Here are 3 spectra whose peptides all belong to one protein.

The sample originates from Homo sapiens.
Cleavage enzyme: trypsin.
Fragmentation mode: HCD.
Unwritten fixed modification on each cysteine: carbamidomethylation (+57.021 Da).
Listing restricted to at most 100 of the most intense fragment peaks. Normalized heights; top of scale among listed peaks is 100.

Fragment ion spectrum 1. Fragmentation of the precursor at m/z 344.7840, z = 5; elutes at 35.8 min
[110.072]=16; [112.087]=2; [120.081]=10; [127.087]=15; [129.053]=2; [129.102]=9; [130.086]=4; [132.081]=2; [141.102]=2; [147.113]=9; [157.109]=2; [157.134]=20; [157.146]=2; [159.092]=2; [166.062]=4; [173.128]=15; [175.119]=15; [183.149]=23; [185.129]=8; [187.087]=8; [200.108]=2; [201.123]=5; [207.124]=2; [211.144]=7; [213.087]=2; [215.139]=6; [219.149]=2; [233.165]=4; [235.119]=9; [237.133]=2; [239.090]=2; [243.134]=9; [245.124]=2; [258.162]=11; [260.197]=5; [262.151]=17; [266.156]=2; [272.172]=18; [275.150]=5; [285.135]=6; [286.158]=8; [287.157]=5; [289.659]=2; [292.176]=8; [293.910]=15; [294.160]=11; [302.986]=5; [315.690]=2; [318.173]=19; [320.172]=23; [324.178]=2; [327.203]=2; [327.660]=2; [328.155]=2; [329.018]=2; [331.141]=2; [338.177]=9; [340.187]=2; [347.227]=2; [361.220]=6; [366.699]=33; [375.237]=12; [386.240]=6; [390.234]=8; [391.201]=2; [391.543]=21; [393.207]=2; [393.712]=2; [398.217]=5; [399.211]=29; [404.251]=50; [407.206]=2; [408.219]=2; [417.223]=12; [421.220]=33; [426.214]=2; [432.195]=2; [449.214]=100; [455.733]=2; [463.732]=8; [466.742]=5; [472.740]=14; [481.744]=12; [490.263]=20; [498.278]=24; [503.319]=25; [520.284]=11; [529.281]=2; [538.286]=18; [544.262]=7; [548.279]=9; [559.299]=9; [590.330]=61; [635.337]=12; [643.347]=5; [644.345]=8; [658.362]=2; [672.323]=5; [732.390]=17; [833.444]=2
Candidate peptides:
1. RYEVPLETPHVHSR - 99%
Fragment ions: 110.072 immonium H; 112.087 immonium R-NH3; 157.109 y1-H2O; 175.119 y1; 183.149 internal-PL-CO; 200.108 y3^2; 207.124 internal-PH-CO; 211.144 internal-PL; 215.139 internal-LE-CO; 235.119 internal-PH; 237.133 internal-HV; 243.134 internal-LE; 245.124 y2-NH3; 262.151 y2; 292.176 a2; 318.173 y5^2; 320.172 b2; 340.187 internal-PLE; 366.699 y6^2; 391.543 y10^3; 399.211 y3; 417.223 y7^2; 421.220 a3; 449.214 b3; 472.740 y8-H2O^2; 481.744 y8^2; 498.278 y4; 520.284 a4; 529.281 y9-H2O^2; 538.286 y9^2; 548.279 b4; 635.337 y5; 732.390 y6; 833.444 y7

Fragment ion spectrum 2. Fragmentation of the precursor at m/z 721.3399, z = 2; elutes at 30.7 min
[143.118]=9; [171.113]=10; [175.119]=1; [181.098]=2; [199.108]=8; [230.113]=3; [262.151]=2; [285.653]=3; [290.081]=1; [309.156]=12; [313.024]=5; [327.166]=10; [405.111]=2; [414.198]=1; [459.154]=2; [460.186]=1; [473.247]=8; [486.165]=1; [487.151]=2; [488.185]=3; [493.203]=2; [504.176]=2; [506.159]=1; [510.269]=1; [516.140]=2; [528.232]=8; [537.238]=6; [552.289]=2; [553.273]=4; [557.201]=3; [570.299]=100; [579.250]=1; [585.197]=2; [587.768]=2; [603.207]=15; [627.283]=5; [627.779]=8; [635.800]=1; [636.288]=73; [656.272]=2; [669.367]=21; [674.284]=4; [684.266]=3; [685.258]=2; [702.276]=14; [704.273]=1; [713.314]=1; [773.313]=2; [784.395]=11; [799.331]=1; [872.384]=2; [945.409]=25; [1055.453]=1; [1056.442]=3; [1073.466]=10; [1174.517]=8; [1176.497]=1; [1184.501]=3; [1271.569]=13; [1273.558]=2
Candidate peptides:
1. AVPTQ[Deamidated]CDVPPNSR - 99%
Fragment ions: 143.118 a2; 171.113 b2; 175.119 y1; 181.098 internal-PT-H2O; 199.108 internal-PT; 262.151 y2; 290.081 internal-Q[Deamidated]C; 309.156 internal-PPN; 405.111 internal-Q[Deamidated]CD; 473.247 y4; 504.176 internal-Q[Deamidated]CDV; 506.159 internal-TQ[Deamidated]CD; 528.232 y9-H2O^2; 537.238 y9^2; 552.289 y5-H2O; 553.273 y5-NH3; 570.299 y5; 579.250 y10-NH3^2; 587.768 y10^2; 603.207 internal-PTQ[Deamidated]CD; 627.283 y11-H2O^2; 627.779 y11-NH3^2; 636.288 y11^2; 669.367 y6; 702.276 internal-PTQ[Deamidated]CDV; 773.313 b7; 784.395 y7; 872.384 b8; 1055.453 y9-H2O; 1056.442 y9-NH3; 1073.466 y9; 1174.517 y10; 1271.569 y11

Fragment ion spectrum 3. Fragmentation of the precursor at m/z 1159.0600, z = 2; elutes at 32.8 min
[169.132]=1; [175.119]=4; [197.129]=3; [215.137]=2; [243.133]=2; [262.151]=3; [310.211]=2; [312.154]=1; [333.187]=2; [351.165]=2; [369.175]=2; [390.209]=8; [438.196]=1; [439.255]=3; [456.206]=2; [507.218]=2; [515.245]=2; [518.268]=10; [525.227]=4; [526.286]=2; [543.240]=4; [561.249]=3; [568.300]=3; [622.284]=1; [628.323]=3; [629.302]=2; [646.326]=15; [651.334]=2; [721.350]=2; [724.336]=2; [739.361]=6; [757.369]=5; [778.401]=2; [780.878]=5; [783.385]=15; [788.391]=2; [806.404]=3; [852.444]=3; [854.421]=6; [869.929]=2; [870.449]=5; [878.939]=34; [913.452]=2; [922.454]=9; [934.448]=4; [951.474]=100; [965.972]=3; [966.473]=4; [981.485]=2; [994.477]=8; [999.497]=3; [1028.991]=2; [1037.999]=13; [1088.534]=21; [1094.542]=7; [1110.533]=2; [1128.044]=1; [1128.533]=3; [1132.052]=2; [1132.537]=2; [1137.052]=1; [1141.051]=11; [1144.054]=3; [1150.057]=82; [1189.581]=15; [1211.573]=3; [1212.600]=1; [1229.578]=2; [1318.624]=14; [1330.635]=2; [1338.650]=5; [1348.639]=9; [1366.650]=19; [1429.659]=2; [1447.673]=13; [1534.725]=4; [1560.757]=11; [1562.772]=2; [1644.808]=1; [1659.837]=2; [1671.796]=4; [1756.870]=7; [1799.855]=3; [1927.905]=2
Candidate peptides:
1. ELSGSSPVLEETHPAHQQGASR - 99%
Fragment ions: 169.132 internal-PV-CO; 175.119 y1; 197.129 internal-PV; 215.137 a2; 243.133 b2; 262.151 y2; 310.211 internal-PVL; 312.154 b3-H2O; 333.187 y3; 369.175 b4-H2O; 390.209 y4; 439.255 internal-PVLE; 456.206 b5-H2O; 518.268 y5; 543.240 b6-H2O; 561.249 b6; 568.300 internal-PVLEE; 629.302 y6-NH3; 646.326 y6; 724.336 y13^2; 739.361 b8-H2O; 757.369 b8; 780.878 y14^2; 783.385 y7; 852.444 b9-H2O; 854.421 y8; 869.929 y16-H2O^2; 870.449 b9; 878.939 y16^2; 913.452 y17-H2O^2; 922.454 y17^2; 934.448 y9-NH3; 951.474 y9; 965.972 y18^2; 966.473 y18^2+i; 981.485 b10-H2O; 994.477 y19^2; 999.497 b10; 1028.991 y20-H2O^2; 1037.999 y20^2; 1088.534 y10; 1094.542 y21^2; 1110.533 b11-H2O; 1128.533 b11; 1150.057 precursor-H2O^2; 1189.581 y11; 1211.573 b12-H2O; 1229.578 b12; 1318.624 y12; 1338.650 a13; 1348.639 b13-H2O; 1366.650 b13; 1429.659 y13-H2O; 1447.673 y13; 1534.725 b15; 1560.757 y14; 1671.796 b16; 1756.870 y16; 1799.855 b17; 1927.905 b18

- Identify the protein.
  Lysosomal alpha-glucosidase (GAA, P10253).

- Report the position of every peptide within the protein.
  ELSGSSPVLEETHPAHQQGASR (41-62), AVPTQCDVPPNSR (77-89), RYEVPLETPHVHSR (190-203).

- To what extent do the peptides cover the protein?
  Residues covered: 49; residues in the protein: 952; coverage: 5%.